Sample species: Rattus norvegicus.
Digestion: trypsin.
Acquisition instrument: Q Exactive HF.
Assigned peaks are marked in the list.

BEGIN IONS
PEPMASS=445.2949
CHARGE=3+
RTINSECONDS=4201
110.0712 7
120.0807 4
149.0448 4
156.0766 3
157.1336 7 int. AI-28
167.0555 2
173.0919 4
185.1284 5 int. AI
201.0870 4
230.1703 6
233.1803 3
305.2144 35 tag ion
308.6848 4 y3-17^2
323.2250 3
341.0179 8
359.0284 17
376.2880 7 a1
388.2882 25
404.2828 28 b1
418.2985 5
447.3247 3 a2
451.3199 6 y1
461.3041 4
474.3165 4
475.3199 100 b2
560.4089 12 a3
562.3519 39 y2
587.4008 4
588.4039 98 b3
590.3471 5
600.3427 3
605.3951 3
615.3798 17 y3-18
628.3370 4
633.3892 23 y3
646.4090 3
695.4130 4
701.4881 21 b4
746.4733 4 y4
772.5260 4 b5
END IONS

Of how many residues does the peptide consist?
It has 7 residues.

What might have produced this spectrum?
(tmtpro)-VAILAE(-h2o)K(tmtpro)
Est. probability: 0.90

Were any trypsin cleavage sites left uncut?
It has none.

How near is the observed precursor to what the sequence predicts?
+0.2 ppm, based on a calculated m/z of 445.2948.

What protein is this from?
AP-2 complex subunit alpha-2 (Ap2a2, P18484), residues 427 to 433 (shared; other genes: 1).

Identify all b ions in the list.
b1, b2, b3, b4 and b5.